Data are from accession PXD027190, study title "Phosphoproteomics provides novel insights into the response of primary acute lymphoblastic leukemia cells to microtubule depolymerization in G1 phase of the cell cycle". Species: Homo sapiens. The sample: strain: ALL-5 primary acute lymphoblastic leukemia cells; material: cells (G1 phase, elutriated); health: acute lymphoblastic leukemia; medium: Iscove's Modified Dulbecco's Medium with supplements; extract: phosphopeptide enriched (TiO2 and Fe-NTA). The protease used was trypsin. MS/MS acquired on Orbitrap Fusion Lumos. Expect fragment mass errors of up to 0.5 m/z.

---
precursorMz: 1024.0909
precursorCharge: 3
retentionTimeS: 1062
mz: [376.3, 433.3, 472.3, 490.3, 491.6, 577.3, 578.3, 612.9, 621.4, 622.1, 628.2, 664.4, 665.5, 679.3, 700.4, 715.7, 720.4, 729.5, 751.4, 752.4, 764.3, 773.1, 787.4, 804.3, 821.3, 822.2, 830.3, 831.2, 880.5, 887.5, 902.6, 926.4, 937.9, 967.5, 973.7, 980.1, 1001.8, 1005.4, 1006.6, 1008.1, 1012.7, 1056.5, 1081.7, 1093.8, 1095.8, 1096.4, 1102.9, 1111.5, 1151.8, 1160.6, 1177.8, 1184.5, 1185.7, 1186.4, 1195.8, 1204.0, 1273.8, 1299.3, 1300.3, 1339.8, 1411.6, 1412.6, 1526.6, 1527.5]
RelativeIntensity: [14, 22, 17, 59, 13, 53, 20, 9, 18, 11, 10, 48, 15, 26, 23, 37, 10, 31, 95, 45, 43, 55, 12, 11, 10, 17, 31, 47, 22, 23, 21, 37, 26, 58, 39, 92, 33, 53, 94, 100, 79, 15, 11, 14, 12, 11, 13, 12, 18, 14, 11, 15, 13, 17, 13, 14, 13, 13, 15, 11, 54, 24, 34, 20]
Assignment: (tmt)-GGGAGGNSDS(ph)DNLDSTDC(cam)NSESSSGGK(tmt)
Confidence in the match: 65%
Other possibilities: (tmt)-GGGAGGNS(ph)DSDNLDSTDC(cam)NSESSSGGK(tmt) (15%); (tmt)-GGGAGGNSDSDNLDS(ph)TDC(cam)NSESSSGGK(tmt) (15%)
The peaks do not settle the modification site.
Source protein: Ankyrin repeat and KH domain-containing protein 1 (ANKHD1, Q8IWZ3) | Location: 1584-1610 | Protein's organism: Homo sapiens | Precursor neutral mass: 3069.251 Da
Annotated peaks (top candidate): 376.3 is y(1); 433.3 is y(2); 472.3 is b(4); 490.3 is y(3); 577.3 is y(4); 578.3 is y(4) isotope; 621.4 is y(10)(2+); 664.4 is y(5); 665.5 is y(5) isotope; 700.4 is b(7); 729.5 is y(12)(2+); 751.4 is y(6); 752.4 is y(6) isotope; 764.3 is b(14)(2+); 773.1 is y(13)(2+); 787.4 is b(8); 821.3 is y(14)-H2O(2+); 830.3 is y(14)(2+); 880.5 is y(7); 967.5 is y(8); 1001.8 is y(17)(2+); 1095.8 is b(20)(2+); 1111.5 is b(21)-H3PO4(2+); 1160.6 is b(21)(2+); 1184.5 is b(11); 1185.7 is b(11) isotope; 1186.4 is y(20)(2+); 1204.0 is b(22)(2+); 1300.3 is y(23)(2+); 1411.6 is b(13); 1412.6 is b(13) isotope; 1526.6 is b(14); 1527.5 is b(14) isotope